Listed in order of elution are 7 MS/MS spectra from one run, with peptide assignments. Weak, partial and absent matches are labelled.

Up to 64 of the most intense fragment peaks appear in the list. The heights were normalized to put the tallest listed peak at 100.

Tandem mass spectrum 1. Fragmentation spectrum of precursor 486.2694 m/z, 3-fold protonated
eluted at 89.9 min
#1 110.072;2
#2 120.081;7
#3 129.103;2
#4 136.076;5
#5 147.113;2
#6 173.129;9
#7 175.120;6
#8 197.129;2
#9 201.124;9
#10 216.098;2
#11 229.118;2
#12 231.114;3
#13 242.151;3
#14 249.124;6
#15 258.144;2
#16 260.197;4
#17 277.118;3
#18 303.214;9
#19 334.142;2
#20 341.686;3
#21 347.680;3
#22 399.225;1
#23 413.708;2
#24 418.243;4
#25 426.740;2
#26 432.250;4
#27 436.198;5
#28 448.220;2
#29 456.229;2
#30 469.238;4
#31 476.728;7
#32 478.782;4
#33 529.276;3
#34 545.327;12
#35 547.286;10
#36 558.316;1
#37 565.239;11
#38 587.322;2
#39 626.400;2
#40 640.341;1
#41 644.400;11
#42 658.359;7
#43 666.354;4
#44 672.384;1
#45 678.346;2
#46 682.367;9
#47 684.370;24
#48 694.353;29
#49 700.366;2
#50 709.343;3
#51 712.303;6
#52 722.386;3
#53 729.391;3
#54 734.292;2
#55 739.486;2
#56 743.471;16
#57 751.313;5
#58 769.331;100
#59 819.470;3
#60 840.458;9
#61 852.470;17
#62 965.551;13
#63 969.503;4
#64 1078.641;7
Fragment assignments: 852.470 (y7) | 965.551 (y8) | 682.367 (y5) | 1078.641 (y9) | 175.120 (y1) | 136.076 (imm(Y)) | 341.686 (y5++) | 587.322 (b5-H2O) | 426.740 (y7++) | 110.072 (imm(H))
Leading candidate: YSQLLGLHEQLR
Confidence: 90%
Error: +2.0 ppm
Bonds covered: 5 of 11
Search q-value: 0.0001
Protein: Sorting nexin-17 (SNX17, Q15036)
Order not shown by the fragments: Y1-Q3, G6-L7, H8-L11

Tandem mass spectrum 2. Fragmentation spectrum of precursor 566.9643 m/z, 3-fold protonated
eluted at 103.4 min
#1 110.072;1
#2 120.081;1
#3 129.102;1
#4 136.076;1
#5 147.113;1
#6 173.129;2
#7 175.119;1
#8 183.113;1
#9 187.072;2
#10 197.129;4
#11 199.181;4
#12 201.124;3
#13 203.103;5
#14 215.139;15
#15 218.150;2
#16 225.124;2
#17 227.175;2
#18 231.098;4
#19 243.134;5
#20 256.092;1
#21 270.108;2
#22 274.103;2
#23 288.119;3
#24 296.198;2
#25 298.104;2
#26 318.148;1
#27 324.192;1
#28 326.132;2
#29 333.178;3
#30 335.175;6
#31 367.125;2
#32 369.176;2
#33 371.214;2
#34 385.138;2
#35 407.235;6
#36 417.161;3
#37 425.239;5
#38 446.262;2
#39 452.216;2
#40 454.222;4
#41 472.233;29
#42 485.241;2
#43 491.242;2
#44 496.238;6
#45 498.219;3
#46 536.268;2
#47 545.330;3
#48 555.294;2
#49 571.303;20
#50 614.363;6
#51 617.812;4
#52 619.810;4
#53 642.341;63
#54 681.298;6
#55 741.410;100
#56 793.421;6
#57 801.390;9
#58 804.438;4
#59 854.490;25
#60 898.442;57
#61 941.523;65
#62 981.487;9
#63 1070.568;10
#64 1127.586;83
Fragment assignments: 741.410 (y7) | 1127.586 (y11) | 941.523 (y9) | 642.341 (y6) | 472.233 (y4) | 854.490 (y8) | 571.303 (y5) | 215.139 (a2) | 1070.568 (y10) | 335.175 (y3) | 243.134 (b2) | 425.239 (b4-H2O) | 203.103 (int. TE-CO) | 231.098 (int. TE) | 454.222 (y4-H2O) | 619.810 (y12-H2O++) | 417.161 (int. TEGE) | 288.119 (int. TEG) | 201.124 (int. VT) | 555.294 (y11-H2O++) | 173.129 (int. VT-CO) | 225.124 (b2-H2O) | 274.103 (int. GES) | 270.108 (int. TEG-H2O) | 187.072 (int. EG) | 324.192 (b3-H2O) | 129.102 (y1-H2O) | 256.092 (int. GES-H2O) | 318.148 (y3-NH3) | 147.113 (y1) | 110.072 (imm(H)) | 183.113 (int. VT-H2O)
Leading candidate: ELVTEGESIVAVHGMK
Confidence: 99%
Error: +3.1 ppm
Bonds covered: 11 of 15
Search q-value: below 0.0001
Protein: Pyruvate kinase (BN1205_077720, A0A0F7UWM4)
Order not shown by the fragments: E1-L2, V3-E5, G14-M15
Likely also present: LILGLM[+15.9949]M[+15.9949]PPAHYDAK [z=3] - 218.150 (y2) | 227.175 (b2) | 333.178 (y3) | 496.238 (y4) | 801.390 (y7) | 804.438 (b7) | 898.442 (y8)

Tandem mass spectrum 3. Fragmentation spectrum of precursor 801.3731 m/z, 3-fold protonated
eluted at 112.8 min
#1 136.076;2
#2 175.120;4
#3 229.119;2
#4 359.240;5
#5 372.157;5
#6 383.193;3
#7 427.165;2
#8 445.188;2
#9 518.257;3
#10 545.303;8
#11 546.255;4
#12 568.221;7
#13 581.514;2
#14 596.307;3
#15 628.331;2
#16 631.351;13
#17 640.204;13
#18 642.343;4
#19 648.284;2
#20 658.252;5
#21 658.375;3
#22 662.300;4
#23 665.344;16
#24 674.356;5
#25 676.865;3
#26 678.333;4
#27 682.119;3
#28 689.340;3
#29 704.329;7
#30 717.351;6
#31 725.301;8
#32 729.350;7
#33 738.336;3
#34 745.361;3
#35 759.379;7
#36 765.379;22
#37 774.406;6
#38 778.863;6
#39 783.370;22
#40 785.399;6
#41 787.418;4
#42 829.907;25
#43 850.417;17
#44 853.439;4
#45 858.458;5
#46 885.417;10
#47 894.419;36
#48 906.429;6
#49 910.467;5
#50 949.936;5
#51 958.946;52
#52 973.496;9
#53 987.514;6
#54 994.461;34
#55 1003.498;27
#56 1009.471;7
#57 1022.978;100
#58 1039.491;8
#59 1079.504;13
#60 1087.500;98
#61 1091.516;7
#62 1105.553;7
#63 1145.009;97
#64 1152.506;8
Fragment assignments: 1022.978 (y19++) | 1087.500 (y20++) | 1145.009 (y21++) | 958.946 (y17++) | 894.419 (y16++) | 994.461 (y18++) | 829.907 (y15++) | 765.379 (y14++) | 665.344 (y12++) | 885.417 (y16-H2O++) | 545.303 (y5) | 987.514 (y9) | 949.936 (y17-H2O++) | 858.458 (y8) | 359.240 (y3) | 674.356 (y6) | 175.120 (y1) | 229.119 (b2)
Leading candidate: IDEGAEEEAEARDEAIEADLAR
Confidence: 99%
Error: +3.9 ppm
Bonds covered: 15 of 21
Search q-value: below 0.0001
Protein: Adenylate cyclase, putative (BN1205_018150, V4ZW36)
Order not shown by the fragments: A9-E10, A11-D13, A15-I16, A18-D19, L20-A21

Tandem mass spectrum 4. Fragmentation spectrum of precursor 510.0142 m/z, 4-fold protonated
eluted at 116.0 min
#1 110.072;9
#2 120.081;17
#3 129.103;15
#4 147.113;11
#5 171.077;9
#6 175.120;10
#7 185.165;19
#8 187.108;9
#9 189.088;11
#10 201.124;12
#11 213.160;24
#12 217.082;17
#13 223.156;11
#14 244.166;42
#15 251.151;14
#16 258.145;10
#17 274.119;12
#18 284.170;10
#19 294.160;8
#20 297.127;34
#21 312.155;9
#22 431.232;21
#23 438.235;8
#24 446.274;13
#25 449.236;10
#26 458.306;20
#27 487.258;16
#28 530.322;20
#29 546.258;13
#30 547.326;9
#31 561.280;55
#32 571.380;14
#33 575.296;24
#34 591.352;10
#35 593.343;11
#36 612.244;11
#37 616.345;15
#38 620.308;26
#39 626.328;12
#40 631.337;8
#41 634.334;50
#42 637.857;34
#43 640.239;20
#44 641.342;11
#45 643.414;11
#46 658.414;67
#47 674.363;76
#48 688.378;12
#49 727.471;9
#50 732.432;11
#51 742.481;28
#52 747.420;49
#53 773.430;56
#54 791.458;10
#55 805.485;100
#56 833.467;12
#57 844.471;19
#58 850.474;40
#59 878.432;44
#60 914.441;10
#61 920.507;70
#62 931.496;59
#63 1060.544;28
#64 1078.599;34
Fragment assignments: 674.363 (y5) | 931.496 (y8) | 773.430 (y6) | 561.280 (y4) | 878.432 (b8) | 1060.544 (y9) | 844.471 (y7) | 120.081 (imm(F)) | 616.345 (b6-H2O) | 129.103 (y1-H2O) | 446.274 (b4) | 147.113 (y1) | 284.170 (y2) | 258.145 (int. SAV) | 110.072 (imm(H)) | 547.326 (b5)
Leading candidate: KFGLTSEDVESAVIYNHK
Confidence: 99%
Error: +3.1 ppm
Bonds covered: 11 of 17
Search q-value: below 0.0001
Protein: Uncharacterized protein (BN1205_030370, B9PZT0)
Order not shown by the fragments: K1-L4, S6-D8, Y15-N16

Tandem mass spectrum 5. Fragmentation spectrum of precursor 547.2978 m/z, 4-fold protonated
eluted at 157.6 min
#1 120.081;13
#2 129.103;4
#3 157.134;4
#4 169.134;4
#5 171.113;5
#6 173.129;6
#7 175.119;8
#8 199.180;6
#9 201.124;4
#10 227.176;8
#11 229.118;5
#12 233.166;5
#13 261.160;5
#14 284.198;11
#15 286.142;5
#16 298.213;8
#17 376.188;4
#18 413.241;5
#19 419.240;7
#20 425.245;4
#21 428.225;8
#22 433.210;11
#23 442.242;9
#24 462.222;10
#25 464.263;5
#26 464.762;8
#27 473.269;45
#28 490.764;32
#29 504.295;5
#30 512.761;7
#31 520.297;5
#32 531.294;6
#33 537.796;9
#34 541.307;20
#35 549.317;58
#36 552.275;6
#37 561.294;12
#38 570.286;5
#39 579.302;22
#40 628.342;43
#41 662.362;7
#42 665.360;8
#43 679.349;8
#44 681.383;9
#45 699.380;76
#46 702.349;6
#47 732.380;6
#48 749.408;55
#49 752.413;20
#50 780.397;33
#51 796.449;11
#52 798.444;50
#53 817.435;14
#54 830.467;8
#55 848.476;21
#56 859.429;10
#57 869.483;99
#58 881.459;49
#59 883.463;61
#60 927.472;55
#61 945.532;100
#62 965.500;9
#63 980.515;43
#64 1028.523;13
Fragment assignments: 945.532 (y9) | 749.408 (y7) | 473.269 (y9++) | 579.302 (y5) | 848.476 (y8) | 1028.523 (y19-NH3++) | 120.081 (imm(F)) | 561.294 (y5-H2O) | 284.198 (b3) | 442.242 (y4) | 537.796 (y10-H2O++) | 830.467 (y8-H2O) | 732.380 (y7-NH3) | 413.241 (b4) | 464.263 (y9-H2O++) | 504.295 (int. PVGIH) | 157.134 (a2) | 129.103 (y1-H2O)
Leading candidate: LAVEQPDVEIFPVGIHGTHK
Confidence: 90%
Error: +4.1 ppm
Bonds covered: 7 of 19
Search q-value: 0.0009
Protein: 1-acyl-sn-glycerol-3-phosphate acyltransferase,putative (BN1205_090430, B9PPK8)
Order not shown by the fragments: L1-V3, Q5-F11, G14-I15, G17-K20

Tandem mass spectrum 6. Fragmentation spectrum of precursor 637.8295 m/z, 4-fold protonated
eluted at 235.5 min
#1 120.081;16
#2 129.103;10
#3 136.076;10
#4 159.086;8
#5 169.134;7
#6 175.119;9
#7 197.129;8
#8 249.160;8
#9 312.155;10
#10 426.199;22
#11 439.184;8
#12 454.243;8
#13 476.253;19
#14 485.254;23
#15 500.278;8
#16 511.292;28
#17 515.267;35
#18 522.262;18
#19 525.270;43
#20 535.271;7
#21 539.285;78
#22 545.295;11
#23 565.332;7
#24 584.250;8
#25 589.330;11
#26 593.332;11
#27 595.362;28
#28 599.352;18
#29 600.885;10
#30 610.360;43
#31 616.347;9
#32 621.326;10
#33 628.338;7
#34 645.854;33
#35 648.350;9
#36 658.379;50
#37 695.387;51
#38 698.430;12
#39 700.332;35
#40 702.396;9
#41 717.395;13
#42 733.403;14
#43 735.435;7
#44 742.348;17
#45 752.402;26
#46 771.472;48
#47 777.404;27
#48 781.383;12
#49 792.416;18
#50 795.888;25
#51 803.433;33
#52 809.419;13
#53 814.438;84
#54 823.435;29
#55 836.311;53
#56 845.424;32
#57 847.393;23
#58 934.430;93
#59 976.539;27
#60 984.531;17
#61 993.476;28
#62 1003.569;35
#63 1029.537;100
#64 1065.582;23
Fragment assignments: 836.311 (b8) | 1003.569 (y9) | 645.854 (y12++) | 595.362 (y5) | 129.103 (y1-H2O) | 702.396 (y13++)
Leading candidate: SSGDM[+15.9949]ENVPVLLGVMGTLHPHTLK
Confidence: 60%
Other possibilities: other (40%)

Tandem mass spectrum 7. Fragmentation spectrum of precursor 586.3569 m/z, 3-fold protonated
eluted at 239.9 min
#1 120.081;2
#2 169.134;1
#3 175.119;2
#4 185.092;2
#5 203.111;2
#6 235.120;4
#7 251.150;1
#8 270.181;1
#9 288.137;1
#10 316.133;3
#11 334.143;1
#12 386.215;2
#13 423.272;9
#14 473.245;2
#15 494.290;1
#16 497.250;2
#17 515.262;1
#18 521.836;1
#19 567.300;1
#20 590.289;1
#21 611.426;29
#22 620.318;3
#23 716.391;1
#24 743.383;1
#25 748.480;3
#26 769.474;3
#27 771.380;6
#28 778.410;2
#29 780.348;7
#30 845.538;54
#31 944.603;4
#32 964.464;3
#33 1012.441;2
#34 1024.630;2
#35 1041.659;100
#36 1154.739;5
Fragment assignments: 1041.659 (y9) | 845.538 (y7) | 611.426 (y5) | 423.272 (y7++) | 1154.739 (y10) | 235.120 (int. PH) | 944.603 (y8) | 316.133 (b3-H2O) | 748.480 (y6) | 769.474 (y14-NH3++) | 175.119 (y1) | 1024.630 (y9-NH3) | 185.092 (b2-H2O) | 270.181 (int. VGL) | 716.391 (b7) | 334.143 (b3) | 288.137 (int. MVG)
Leading candidate: TTMVGLLPVPHPIIIR
Confidence: 99%
Error: +3.1 ppm
Bonds covered: 8 of 15
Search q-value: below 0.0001
Protein: High-temperature-induced dauer-formation protein (BN1205_061890, B9Q786)
Order not shown by the fragments: T1-M3, V4-L6, P12-I15

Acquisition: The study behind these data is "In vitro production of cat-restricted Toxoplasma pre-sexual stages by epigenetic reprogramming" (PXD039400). The study's record names Homo sapiens and Toxoplasma gondii RH. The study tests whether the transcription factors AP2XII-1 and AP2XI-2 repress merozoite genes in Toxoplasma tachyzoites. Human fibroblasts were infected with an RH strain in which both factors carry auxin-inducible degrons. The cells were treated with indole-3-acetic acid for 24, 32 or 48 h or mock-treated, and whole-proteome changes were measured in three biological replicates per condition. Sample conditions: strain: RH AP2XII-1 mAID / AP2XI-2 mAID; material: infected human foreskin fibroblast cells; genotype: AP2XII-1 and AP2XI-2 conditional double knockdown (auxin-inducible degron); treatment: indole-3-acetic acid (AP2 depletion); time: 48 h; medium: DMEM with 10% fetal bovine serum. The digest was prepared with trypsin. Instrument: Q Exactive HF.